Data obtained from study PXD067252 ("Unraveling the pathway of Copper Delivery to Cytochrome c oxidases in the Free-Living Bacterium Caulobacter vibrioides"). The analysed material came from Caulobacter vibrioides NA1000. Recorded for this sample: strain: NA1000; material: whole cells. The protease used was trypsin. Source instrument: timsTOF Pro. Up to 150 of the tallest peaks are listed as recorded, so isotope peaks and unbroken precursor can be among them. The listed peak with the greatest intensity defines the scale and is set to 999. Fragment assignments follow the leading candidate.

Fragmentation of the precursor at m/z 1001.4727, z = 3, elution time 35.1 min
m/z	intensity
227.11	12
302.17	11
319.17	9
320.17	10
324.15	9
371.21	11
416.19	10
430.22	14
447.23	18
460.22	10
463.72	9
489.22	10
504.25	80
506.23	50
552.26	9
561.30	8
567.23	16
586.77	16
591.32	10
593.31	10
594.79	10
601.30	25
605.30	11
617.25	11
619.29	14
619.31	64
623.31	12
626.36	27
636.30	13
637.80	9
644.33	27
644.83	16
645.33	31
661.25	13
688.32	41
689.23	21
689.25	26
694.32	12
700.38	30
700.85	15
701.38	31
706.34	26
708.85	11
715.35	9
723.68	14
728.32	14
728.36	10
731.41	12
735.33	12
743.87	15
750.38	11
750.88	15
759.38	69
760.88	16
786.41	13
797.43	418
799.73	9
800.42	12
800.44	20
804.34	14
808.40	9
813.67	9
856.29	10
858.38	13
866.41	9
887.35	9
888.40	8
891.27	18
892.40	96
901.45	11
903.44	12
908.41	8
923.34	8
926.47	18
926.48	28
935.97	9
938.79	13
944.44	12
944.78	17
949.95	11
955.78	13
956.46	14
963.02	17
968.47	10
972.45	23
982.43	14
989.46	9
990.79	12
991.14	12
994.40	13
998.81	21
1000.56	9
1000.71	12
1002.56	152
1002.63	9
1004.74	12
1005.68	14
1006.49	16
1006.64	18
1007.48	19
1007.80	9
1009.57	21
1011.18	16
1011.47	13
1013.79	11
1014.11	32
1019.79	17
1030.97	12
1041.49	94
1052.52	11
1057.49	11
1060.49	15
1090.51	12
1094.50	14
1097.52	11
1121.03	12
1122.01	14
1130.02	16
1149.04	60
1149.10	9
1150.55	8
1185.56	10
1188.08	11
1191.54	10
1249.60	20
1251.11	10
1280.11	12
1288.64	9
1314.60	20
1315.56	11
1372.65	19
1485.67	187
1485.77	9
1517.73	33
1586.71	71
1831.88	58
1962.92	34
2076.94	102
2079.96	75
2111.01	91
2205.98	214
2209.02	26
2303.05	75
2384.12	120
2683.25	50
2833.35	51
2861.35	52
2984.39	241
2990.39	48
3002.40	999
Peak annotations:
  302.17 y6^2
  319.17 y3
  320.17 b3
  324.15 int. EPP
  447.23 y4
  504.25 y5
  506.23 b5
  586.77 y11^2
  591.32 a6
  594.79 b12^2
  601.30 b6-H2O
  619.31 b6
  644.33 b13^2
  644.83 b13^2 iso1
  688.32 b7-H2O
  700.38 y7
  706.34 b7
  708.85 b14^2
  750.38 b15-H2O^2
  750.88 b15-H2O^2 iso1
  759.38 b15^2
  797.43 y8
  858.38 y16^2
  892.40 b9
  926.47 y9
  972.45 b19-H2O^2
  989.46 b10
  1007.48 y19^2
  1041.49 y10
  1060.49 b11
  1094.50 b21-H2O^2
  1149.04 y22^2
  1191.54 b23-H2O^2
  1485.67 y14
  1517.73 b15
  1586.71 y15
  2076.94 b20
  2111.01 y20
  2205.98 b21
  2303.05 b22
  2384.12 y23
  2683.25 y26
  3002.40 precursor
Leading candidate: ATFGELSGEPAKVETPDTMDEPPVGQSGR (99%)
Formula: C127H200N34O48S
Monoisotopic mass: 3001.3975 Da
Mass error: -0.4 ppm
Cleavages seen: 20 of 28
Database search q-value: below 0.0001
From protein: Uncharacterized protein (CCNA_03901, A0A0H3ICZ4)
Protein positions: 76-104
Observed mass: 3001.396 Da
Order not shown by the fragments: A1-F3, G4-E5, G8-E9, P16-T18, S27-R29